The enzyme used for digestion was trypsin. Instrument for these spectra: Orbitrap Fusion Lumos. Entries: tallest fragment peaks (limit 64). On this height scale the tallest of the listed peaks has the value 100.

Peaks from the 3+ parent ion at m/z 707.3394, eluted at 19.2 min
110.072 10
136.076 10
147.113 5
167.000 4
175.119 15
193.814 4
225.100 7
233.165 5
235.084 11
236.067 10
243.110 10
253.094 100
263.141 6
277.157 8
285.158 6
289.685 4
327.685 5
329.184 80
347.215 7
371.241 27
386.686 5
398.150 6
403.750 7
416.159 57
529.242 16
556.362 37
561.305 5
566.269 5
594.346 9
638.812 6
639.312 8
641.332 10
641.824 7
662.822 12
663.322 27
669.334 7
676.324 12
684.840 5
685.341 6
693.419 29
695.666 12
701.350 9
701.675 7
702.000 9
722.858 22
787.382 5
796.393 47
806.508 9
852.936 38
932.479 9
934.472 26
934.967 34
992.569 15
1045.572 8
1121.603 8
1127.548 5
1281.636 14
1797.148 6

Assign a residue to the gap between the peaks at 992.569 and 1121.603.
It works out to 129.034, which fits glutamate (E) (residue mass 129.043).

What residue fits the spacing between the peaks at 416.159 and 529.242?
A difference of 113.083 is observed; it matches leucine or isoleucine (L/I), residue mass 113.084.

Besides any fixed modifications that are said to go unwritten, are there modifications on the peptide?
Yes. Modification list: carbamidomethylation on C7.

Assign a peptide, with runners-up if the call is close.
DHYIFYC[Carbamidomethyl]EGELHGKPVR - secure

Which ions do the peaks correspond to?
253.09 is b(2), 416.16 is b(3), 796.39 is y(13)^2, 852.94 is y(14)^2, 556.36 is y(5), 934.97 is y(15)^2 13C, 693.42 is y(6), 371.24 is y(3), 934.47 is y(15)^2, 722.86 is y(12)^2, 529.24 is b(4), 992.57 is y(9), 175.12 is y(1), 1281.64 is y(11), 676.32 is b(5), 235.08 is b(2)-H2O, 136.08 is immonium Y, 641.33 is y(11)^2, 110.07 is immonium H, 701.35 is precursor-H2O^3, 806.51 is y(7), 277.16 is internal YI, 1121.60 is y(10), 225.10 is a(2), 701.68 is precursor-NH3^3, 403.75 is y(7)^2, 347.22 is y(6)^2, 398.15 is b(3)-H2O, 787.38 is y(13)-H2O^2, 561.31 is y(10)^2

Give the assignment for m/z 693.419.
The peak at m/z 693.419 belongs to y(6), i.e. the last 6 residues (HGKPVR), charge 1+.

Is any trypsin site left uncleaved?
There are none.